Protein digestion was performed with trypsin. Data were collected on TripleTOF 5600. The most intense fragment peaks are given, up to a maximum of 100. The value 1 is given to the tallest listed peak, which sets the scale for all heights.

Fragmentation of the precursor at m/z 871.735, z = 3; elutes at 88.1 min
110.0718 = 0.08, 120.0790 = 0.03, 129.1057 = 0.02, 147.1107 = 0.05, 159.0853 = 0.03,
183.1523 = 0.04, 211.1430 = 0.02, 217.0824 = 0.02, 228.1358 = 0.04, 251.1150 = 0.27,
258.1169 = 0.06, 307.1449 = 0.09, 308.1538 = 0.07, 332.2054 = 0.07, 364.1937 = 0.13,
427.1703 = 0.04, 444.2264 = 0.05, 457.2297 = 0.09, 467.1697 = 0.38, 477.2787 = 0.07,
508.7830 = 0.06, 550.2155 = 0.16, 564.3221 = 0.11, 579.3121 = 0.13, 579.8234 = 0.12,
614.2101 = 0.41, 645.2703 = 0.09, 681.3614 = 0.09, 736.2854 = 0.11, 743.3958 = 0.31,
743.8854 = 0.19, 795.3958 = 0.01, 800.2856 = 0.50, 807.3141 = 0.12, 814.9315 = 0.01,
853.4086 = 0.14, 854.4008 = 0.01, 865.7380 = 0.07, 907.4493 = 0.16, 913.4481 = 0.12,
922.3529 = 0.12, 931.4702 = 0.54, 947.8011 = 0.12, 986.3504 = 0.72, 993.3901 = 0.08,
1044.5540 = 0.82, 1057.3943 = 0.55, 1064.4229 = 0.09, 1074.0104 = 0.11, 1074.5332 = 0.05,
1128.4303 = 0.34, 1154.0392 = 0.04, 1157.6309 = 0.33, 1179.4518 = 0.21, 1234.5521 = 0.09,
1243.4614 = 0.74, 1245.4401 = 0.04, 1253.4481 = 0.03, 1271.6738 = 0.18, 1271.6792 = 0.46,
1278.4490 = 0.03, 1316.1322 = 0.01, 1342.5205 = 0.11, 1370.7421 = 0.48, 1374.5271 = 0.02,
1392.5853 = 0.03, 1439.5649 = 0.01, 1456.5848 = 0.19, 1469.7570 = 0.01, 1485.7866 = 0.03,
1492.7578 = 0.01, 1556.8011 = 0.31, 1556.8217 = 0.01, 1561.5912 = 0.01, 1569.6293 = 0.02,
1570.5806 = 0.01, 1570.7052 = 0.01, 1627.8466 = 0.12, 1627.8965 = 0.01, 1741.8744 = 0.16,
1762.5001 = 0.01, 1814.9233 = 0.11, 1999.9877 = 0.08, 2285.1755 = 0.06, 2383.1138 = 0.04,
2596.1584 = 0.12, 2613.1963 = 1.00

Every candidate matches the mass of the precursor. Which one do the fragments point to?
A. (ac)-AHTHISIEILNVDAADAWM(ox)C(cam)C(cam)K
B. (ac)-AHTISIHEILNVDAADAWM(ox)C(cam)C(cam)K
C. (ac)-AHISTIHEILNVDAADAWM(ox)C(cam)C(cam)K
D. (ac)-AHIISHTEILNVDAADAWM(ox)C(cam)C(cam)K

D, which is (ac)-AHIISHTEILNVDAADAWM(ox)C(cam)C(cam)K. Per candidate, the matched b and y ions number 27 for A, 27 for B, 28 for C and 30 for D.

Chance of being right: 0.99
Marked peaks: {"immonium H": 110.0718, "y1": 147.1107, "internal LN": 228.1358, "b2": 251.1150, "y2": 307.1449, "b3": 364.1937, "b8-H2O++": 457.2297, "y3": 467.1697, "b4": 477.2787, "b5": 564.3221, "b10++": 579.3121, "y4": 614.2101, "y5-CH4SO": 736.2854, "b13++": 743.3958, "y5": 800.2856, "precursor-H2O+++": 865.7380, "b17++": 907.4493, "b8-H2O": 913.4481, "y7-CH4SO": 922.3529, "b8": 931.4702, "y7": 986.3504, "y8-CH4SO": 993.3901, "b9": 1044.5540, "y8": 1057.3943, "y9-CH4SO": 1064.4229, "b19++": 1074.0104, "y9": 1128.4303, "b20++": 1154.0392, "b10": 1157.6309, "y10-CH4SO": 1179.4518, "y10": 1243.4614, "b11": 1271.6738, "y11": 1342.5205, "b12": 1370.7421, "y12-NH3": 1439.5649, "y12": 1456.5848, "b13": 1485.7866, "b14": 1556.8011, "y13": 1569.6293, "b15": 1627.8466, "b18": 1999.9877, "precursor": 2613.1963}